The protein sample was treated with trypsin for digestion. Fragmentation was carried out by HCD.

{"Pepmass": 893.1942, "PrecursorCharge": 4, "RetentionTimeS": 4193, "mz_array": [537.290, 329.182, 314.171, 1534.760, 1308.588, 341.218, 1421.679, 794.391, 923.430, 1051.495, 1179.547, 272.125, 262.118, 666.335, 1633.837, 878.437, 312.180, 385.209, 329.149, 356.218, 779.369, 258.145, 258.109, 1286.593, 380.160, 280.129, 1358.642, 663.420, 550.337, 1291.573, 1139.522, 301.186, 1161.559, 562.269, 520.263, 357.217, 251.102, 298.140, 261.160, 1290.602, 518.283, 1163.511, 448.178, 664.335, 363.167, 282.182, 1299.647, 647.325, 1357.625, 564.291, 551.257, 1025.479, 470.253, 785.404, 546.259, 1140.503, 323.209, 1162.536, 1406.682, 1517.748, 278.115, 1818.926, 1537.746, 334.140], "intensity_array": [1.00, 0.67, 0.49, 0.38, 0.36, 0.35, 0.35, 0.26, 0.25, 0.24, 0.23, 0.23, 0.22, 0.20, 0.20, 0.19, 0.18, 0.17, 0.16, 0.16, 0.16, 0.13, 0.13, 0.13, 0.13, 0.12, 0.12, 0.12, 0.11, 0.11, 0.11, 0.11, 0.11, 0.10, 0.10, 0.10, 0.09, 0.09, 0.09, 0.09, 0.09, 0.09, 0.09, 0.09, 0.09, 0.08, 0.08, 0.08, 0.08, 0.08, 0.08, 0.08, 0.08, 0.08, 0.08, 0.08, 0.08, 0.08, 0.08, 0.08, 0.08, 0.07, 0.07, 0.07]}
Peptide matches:
1. NILEAAFNTNYEEIEK[Carbamidomethyl]VLLEQQEQEPQHR - 45%
2. NILEAAFNTNYEEIE[Carbamidomethyl]KVLLEQQEQEPQHR - 10%
3. NILEAAFNTNYE[Carbamidomethyl]EIEKVLLEQQEQEPQHR - 10%
4. NILEAAFNTNYEE[Carbamidomethyl]IEKVLLEQQEQEPQHR - 10%
Neutral mass: 3568.748 Da
Fragment assignments, taking the likeliest candidate: 312.180 y2 +HR, 537.290 y4 +PQ, 666.335 y5 +E, 794.391 y6 +Q, 923.430 y7 +E, 1051.495 y8 +Q, 1179.547 y9 +Q, 1308.588 y10 +E, 1421.679 y11 +L, 1534.760 y12 +L, 1633.837 y13 +V, 1818.926 y14 +K[Carbamidomethyl], 341.218 b3 +NIL, 470.253 b4 +E, 520.263 y4-NH3, 1161.559 y9-H2O, 1162.536 y9-NH3, 1290.602 y10-H2O, 1291.573 y10-NH3, 1517.748 y12-NH3, 323.209 b3-H2O, 258.109 int EQ, 262.118 int FN, 272.125 int EAA, 278.115 int NY, 314.171 int LEA, 356.218 int ILE, 363.167 int FNT, 385.209 int LEAA